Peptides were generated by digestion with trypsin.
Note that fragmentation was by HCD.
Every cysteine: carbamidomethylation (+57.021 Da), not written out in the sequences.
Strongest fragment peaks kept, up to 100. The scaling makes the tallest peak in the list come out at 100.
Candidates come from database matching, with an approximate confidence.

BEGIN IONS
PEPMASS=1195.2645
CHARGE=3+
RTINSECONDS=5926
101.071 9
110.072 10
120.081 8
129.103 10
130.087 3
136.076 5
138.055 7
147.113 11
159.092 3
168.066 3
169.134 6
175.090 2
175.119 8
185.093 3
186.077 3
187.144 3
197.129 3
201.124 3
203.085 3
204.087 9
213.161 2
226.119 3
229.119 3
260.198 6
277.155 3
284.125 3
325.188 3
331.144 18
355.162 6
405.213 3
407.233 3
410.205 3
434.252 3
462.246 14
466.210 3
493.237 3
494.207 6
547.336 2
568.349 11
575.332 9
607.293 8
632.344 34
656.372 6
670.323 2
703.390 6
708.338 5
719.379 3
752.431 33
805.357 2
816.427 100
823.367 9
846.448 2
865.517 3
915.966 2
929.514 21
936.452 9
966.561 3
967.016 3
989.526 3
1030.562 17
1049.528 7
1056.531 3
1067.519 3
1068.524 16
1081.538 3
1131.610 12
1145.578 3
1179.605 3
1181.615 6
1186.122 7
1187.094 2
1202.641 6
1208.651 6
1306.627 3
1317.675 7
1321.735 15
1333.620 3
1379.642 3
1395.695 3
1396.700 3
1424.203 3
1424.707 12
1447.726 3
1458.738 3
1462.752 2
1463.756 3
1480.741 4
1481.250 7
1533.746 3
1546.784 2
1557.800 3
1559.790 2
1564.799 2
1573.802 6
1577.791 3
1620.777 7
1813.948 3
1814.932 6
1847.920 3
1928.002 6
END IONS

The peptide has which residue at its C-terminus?
K, lysine.

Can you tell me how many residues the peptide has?
Peptide length = 33 residues.

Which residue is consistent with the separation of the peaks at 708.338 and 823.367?
Peak-to-peak difference 115.029; matches aspartate (D), residue mass 115.027.

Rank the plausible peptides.
1. MAQYLTDILGDKLDLSSVSSEDATTLPSPQM[Oxidation]LK	99%

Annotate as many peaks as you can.
y1 (147.113) | y2 (260.198) | y3 (407.233) | y5 (632.344) | y6 (719.379) | y7 (816.427) | y8 (929.514) | y9 (1030.562) | y10 (1131.610) | y11 (1202.641) | y12 (1317.675) | y14 (1533.746) | y15 (1620.777) | b2 (203.085) | b3 (331.144) | b4 (494.207) | b5 (607.293) | b6 (708.338) | b7 (823.367) | b8 (936.452) | b9 (1049.528) | b13 (1462.752) | b14 (1577.791) | y1-H2O (129.103) | y1-NH3 (130.087) | y5-CH4SO (568.349) | y7-CH4SO (752.431) | y8-CH4SO (865.517) | y9-CH4SO (966.561) | y28-NH3^2+ (1480.741) | b7-H2O (805.357) | b14-H2O (1559.790) | b17-NH3 (1847.920) | b27-H2O^2+ (1424.203) | b27-NH3^2+ (1424.707) | a2 (175.090) | a4 (466.210) | int(PS) (185.093) | int(LS) (201.124) | int(PQ) (226.119) | int(DI) (229.119) | int(YL) (277.155) | int(QYL) (405.213) | int(PSPQ) (410.205) | int(PSPQM[Oxidation]L) (670.323) | imm. Q (101.071) | imm. Y (136.076) | b13 M+1 (1463.756) | y28-NH3^2+ M+1 (1481.250)

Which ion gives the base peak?
m/z 816.427, ion y7, the last 7 residues (PSPQMLK), charge 1+.

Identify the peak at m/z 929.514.
m/z: 929.514 | Ion: y8 | Description: the last 8 residues (LPSPQMLK), charge 1+

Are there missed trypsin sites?
1 in total, after K12.

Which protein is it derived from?
1-phosphatidylinositol 4,5-bisphosphate phosphodiesterase eta-2 (PLCH2, O75038), residues 431 to 463.